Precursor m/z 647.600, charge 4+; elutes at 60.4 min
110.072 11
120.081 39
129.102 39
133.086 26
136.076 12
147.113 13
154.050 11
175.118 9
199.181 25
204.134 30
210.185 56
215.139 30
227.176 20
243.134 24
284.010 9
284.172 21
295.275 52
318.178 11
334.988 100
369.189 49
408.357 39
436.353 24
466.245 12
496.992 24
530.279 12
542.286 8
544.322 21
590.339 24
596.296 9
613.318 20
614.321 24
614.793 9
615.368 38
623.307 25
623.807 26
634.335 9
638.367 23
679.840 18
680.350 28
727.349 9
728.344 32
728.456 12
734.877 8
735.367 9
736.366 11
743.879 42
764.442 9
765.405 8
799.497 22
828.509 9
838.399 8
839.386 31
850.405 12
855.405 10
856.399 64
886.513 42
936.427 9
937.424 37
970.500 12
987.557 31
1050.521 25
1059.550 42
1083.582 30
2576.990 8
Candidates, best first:
#1 RPDPATNKSFMLQLTSAIAFLHK selected as M+1 (confidence 90%)
Theoretical neutral mass: 2585.3788 Da
Share of listed intensity explained: 32%
Bond coverage: 13 of 22
Organism: Homo sapiens
Measured neutral mass: 2586.371 Da (M+1 peak)
Marked peaks:
110.072 11 immonium H
120.081 39 immonium F
129.102 39 y1-H2O
133.086 26 ?
136.076 12 ?
147.113 13 y1
154.050 11 ?
175.118 9 ?
199.181 25 ?
204.134 30 ?
210.185 56 ?
215.139 30 ?
227.176 20 ?
243.134 24 ?
284.010 9 ?
284.172 21 y2
295.275 52 ?
318.178 11 ?
334.988 100 ?
369.189 49 b3
408.357 39 ?
436.353 24 ?
466.245 12 b4
496.992 24 ?
530.279 12 ?
542.286 8 ?
544.322 21 y4
590.339 24 ?
596.296 9 ?
613.318 20 ?
614.321 24 ?
614.793 9 b11-NH3^2+
615.368 38 y5
623.307 25 b11^2+
623.807 26 b11^2+ iso1
634.335 9 ?
638.367 23 ?
679.840 18 b12^2+
680.350 28 ?
727.349 9 ?
728.344 32 ?
728.456 12 y6
734.877 8 b13-H2O^2+
735.367 9 b13-NH3^2+
736.366 11 ?
743.879 42 b13^2+
764.442 9 ?
765.405 8 ?
799.497 22 y7
828.509 9 ?
838.399 8 ?
839.386 31 ?
850.405 12 ?
855.405 10 ?
856.399 64 ?
886.513 42 y8
936.427 9 ?
937.424 37 ?
970.500 12 ?
987.557 31 y9
1050.521 25 ?
1059.550 42 ?
1083.582 30 ?
2576.990 8 ?

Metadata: The sample analysed here came from Homo sapiens. The digest was prepared with trypsin. Ion dissociation was performed by HCD.